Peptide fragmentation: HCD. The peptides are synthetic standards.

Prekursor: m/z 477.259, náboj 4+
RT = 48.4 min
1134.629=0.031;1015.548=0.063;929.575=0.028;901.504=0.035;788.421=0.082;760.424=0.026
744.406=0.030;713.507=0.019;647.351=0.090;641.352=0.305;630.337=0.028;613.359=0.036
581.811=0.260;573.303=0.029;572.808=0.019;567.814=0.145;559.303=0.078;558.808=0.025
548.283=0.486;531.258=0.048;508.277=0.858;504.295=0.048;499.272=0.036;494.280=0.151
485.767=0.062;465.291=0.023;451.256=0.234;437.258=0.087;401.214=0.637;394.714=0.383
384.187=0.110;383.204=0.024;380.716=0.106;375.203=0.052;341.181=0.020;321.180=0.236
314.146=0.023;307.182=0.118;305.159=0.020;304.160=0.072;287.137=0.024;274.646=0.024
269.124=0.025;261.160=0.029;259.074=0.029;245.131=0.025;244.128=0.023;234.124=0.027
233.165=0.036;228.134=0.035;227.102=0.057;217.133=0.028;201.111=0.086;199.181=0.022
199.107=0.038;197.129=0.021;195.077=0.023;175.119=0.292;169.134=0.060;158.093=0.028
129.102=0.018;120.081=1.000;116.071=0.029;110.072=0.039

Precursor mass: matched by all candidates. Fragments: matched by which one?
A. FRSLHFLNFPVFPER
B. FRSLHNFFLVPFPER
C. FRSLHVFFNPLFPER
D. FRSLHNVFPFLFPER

A = FRSLHFLNFPVFPER. b and y ions matched in the spectrum: 19 for A, 11 for B, 9 for C and 9 for D.

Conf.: 0.99
Annotated peaks: {"H immonium": 110.072, "F immonium": 120.081, "y1-NH3": 158.093, "int. PV-CO": 169.134, "y1": 175.119, "int. PV": 197.129, "int. PE-CO": 199.107, "y3^2": 201.111, "int. PE": 227.102, "int. LN": 228.134, "int. FL-CO": 233.165, "int. FL": 261.160, "y4^2": 274.646, "y2-NH3": 287.137, "y2": 304.160, "b5^2": 321.180, "int. FLN": 375.203, "y3-H2O": 383.204, "y3-NH3": 384.187, "b6^2": 394.714, "y3": 401.214, "b7^2": 451.256, "int. RSLH": 494.280, "b8-H2O^2": 499.272, "b4": 504.295, "b8^2": 508.277, "y4-NH3": 531.258, "y4": 548.283, "b9-H2O^2": 572.808, "b9-NH3^2": 573.303, "b9^2": 581.811, "a5": 613.359, "b10^2": 630.337, "b5": 641.352, "y5": 647.351, "y6": 744.406, "a6": 760.424, "b6": 788.421, "b7": 901.504, "b8": 1015.548}